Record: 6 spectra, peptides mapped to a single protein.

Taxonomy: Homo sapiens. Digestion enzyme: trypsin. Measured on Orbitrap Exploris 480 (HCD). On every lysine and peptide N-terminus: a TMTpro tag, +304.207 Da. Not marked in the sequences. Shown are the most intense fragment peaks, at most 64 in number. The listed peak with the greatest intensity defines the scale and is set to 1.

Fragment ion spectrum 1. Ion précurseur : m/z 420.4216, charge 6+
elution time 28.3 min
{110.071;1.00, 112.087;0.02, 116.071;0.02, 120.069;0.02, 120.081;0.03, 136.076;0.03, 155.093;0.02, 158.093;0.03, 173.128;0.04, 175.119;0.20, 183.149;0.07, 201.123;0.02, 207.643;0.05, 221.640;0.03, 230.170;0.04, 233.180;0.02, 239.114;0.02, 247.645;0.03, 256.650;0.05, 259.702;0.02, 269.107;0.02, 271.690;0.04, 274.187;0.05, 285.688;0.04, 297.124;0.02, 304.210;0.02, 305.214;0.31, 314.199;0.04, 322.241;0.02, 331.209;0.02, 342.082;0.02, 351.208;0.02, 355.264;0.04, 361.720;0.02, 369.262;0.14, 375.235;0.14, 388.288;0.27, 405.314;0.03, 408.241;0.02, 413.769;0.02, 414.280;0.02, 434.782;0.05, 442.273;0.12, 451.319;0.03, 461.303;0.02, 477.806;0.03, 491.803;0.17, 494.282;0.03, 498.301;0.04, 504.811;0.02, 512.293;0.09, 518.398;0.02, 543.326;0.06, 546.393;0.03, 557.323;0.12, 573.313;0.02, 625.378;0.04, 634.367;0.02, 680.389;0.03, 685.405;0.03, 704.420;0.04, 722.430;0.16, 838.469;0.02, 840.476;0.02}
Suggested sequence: KMNMHKIPLHTVR
ID confidence: secure, 99%
Other candidates: none
Peak annotations: 110.071 Imm-H; 112.087 Imm-R-NH3; 158.093 y1-NH3; 173.128 TV-CO internal; 175.119 y1; 201.123 TV internal; 239.114 HT internal; 247.645 y4-H2O²⁺; 256.650 y4²⁺; 269.107 MH internal; 274.187 y2; 305.214 cleaved tag; 361.720 y6²⁺; 369.262 b1²⁺; 375.235 y3; 434.782 b2²⁺; 491.803 b3²⁺; 494.282 y4-H2O; 512.293 y4; 518.398 KI-CO internal; 546.393 KI internal; 557.323 b4²⁺; 625.378 y5; 704.420 y6-H2O; 722.430 y6

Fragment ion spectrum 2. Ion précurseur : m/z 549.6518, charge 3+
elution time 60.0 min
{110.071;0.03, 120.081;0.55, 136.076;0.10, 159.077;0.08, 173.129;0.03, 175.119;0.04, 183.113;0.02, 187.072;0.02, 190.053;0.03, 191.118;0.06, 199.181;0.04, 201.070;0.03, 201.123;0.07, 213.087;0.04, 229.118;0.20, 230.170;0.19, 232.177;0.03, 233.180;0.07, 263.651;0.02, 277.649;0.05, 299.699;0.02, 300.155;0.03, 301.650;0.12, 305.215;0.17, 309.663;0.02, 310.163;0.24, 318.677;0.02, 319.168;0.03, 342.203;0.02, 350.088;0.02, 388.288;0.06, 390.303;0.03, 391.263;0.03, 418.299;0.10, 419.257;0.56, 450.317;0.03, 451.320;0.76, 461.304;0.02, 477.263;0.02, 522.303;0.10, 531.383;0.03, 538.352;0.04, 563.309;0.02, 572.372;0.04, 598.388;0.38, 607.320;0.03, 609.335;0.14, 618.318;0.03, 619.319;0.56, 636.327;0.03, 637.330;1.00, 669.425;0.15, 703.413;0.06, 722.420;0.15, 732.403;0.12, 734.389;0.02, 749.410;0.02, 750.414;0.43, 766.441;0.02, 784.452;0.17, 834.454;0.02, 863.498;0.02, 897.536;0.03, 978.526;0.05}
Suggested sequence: NMSIIDAFK
ID confidence: secure, 99%
Other candidates: none
Peak annotations: 120.081 Imm-F; 159.077 DA-CO internal; 173.129 SI-CO internal; 183.113 SI-H2O internal; 187.072 DA internal; 201.123 SI internal; 229.118 ID internal; 299.699 y2²⁺; 300.155 IDA internal; 305.215 cleaved tag; 342.203 IID internal; 391.263 a1; 419.257 b1; 451.320 y1; 522.303 a2; 598.388 y2; 609.335 a3; 619.319 b3-H2O; 637.330 b3; 669.425 y3; 722.420 a4; 732.403 b4-H2O; 750.414 b4; 766.441 y4-H2O; 784.452 y4; 863.498 b5; 897.536 y5; 978.526 b6

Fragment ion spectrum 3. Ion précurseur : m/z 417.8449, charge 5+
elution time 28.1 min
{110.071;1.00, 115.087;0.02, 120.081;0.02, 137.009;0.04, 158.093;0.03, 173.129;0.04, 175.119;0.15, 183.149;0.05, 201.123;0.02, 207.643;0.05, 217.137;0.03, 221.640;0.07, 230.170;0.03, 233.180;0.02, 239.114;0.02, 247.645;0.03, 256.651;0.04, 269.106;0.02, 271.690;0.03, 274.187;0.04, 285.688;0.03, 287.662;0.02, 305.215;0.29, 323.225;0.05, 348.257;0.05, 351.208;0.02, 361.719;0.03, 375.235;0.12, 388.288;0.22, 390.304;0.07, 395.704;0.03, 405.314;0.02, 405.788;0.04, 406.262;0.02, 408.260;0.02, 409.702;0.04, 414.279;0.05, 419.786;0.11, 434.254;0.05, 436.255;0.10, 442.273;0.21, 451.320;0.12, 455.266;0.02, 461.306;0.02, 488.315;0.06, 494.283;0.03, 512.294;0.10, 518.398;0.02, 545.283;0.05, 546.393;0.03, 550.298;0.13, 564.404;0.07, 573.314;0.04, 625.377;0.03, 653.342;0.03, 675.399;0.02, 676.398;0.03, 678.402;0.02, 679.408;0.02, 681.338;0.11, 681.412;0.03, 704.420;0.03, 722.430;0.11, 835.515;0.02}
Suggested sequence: MNMHKIPLHTVR
ID confidence: secure, 99%
Other candidates: none
Peak annotations: 110.071 Imm-H; 158.093 y1-NH3; 173.129 TV-CO internal; 175.119 y1; 201.123 TV internal; 239.114 HT internal; 247.645 y4-H2O²⁺; 256.651 y4²⁺; 269.106 MH internal; 274.187 y2; 305.215 cleaved tag; 361.719 y6²⁺; 375.235 y3; 408.260 a1; 409.702 b4²⁺; 436.255 b1; 455.266 b6³⁺; 494.283 y4-H2O; 512.294 y4; 518.398 KI-CO internal; 546.393 KI internal; 550.298 b2; 625.377 y5; 653.342 a3; 681.338 b3; 704.420 y6-H2O; 722.430 y6; 835.515 y7

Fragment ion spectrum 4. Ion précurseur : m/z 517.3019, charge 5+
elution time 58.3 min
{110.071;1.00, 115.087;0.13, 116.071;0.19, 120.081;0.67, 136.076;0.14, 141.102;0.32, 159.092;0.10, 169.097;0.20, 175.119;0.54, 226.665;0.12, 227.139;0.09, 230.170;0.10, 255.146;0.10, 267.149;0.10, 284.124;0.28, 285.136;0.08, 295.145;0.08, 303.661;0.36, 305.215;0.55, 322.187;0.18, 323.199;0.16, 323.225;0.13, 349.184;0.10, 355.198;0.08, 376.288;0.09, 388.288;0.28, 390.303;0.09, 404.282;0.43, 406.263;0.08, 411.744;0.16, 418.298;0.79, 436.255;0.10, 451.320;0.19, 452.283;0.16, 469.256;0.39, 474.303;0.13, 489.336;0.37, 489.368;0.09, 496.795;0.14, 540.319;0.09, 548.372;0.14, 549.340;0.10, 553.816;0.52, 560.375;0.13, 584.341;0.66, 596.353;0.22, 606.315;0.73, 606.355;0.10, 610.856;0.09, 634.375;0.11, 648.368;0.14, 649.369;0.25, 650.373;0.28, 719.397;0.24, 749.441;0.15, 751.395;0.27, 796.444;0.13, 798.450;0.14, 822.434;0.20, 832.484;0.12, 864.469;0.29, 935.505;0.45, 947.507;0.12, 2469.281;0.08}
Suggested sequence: FVDRVANPKDIIHFFR
ID confidence: secure, 99%
Other candidates: none
Peak annotations: 110.071 Imm-H; 120.081 Imm-F; 175.119 y1; 285.136 HF internal; 295.145 y4-NH3²⁺; 303.661 y4²⁺; 305.215 cleaved tag; 322.187 y2; 411.744 b4²⁺; 452.283 b1; 469.256 y3; 496.795 b6²⁺; 553.816 b7²⁺; 584.341 b10³⁺; 606.315 y4; 648.368 b3-H2O; 719.397 y5; 832.484 y6; 947.507 y7

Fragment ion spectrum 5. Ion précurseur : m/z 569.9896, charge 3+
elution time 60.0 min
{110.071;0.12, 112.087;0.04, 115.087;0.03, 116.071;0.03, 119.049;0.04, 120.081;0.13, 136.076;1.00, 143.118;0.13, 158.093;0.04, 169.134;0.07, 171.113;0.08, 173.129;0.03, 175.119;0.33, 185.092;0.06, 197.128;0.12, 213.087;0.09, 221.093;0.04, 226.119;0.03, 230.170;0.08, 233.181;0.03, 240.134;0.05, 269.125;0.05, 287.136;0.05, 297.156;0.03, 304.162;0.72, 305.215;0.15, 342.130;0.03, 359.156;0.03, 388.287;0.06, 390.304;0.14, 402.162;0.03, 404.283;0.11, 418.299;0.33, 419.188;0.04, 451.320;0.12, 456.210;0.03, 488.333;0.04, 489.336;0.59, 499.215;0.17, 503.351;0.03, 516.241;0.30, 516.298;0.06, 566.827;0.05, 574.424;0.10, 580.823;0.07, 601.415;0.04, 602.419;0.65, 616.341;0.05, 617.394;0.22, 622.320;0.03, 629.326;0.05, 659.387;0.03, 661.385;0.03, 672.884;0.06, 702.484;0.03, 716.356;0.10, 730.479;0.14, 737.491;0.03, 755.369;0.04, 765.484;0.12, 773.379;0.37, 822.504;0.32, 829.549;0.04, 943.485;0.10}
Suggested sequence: IALYGLGSIPDER
ID confidence: secure, 99%
Other candidates: none
Peak annotations: 112.087 Imm-R-NH3; 136.076 Imm-Y; 143.118 GL-CO internal; 158.093 y1-NH3; 171.113 GL internal; 175.119 y1; 185.092 PD-CO internal; 213.087 PD internal; 221.093 YG internal; 287.136 y2-NH3; 304.162 y2; 305.215 cleaved tag; 342.130 PDE internal; 390.304 a1; 402.162 y3-NH3; 418.299 b1; 419.188 y3; 489.336 b2; 499.215 y4-NH3; 516.241 y4; 574.424 a3; 602.419 b3; 629.326 y5; 716.356 y6; 737.491 a4; 755.369 y7-H2O; 765.484 b4; 773.379 y7; 822.504 b5; 943.485 y9

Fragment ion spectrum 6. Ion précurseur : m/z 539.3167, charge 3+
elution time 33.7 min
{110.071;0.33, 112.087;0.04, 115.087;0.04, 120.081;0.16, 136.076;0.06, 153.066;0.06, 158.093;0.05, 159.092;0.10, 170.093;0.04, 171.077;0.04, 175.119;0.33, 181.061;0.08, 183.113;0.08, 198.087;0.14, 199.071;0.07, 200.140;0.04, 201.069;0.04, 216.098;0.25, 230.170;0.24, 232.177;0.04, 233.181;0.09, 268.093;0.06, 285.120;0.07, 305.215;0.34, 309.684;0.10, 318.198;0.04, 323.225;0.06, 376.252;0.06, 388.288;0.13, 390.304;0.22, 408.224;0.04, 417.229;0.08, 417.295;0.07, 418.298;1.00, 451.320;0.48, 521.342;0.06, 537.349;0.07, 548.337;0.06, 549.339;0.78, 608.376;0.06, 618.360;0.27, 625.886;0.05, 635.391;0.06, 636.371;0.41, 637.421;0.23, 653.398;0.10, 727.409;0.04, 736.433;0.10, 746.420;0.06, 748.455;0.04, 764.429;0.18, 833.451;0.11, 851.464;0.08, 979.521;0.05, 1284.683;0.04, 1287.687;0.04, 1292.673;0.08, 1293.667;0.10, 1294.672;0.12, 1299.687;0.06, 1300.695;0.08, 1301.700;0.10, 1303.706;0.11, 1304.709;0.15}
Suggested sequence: IMSQSQVSK
ID confidence: secure, 99%
Other candidates: none
Peak annotations: 198.087 SQ-H2O internal; 216.098 SQ internal; 305.215 cleaved tag; 390.304 a1; 418.298 b1; 451.320 y1; 521.342 a2; 549.339 b2; 608.376 a3; 618.360 b3-H2O; 636.371 b3; 637.421 y3; 736.433 a4; 746.420 b4-H2O; 748.455 y4-NH3; 764.429 b4; 833.451 b5-H2O; 851.464 b5; 979.521 b6

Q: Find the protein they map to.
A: Double-strand break repair protein MRE11 (MRE11, P49959).

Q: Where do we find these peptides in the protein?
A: IALYGLGSIPDER (176-188), KMNMHKIPLHTVR (293-305), MNMHKIPLHTVR (294-305), FVDRVANPKDIIHFFR (385-400), NMSIIDAFK (617-625), IMSQSQVSK (674-682).

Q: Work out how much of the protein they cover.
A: 60 of 708 residues (8%).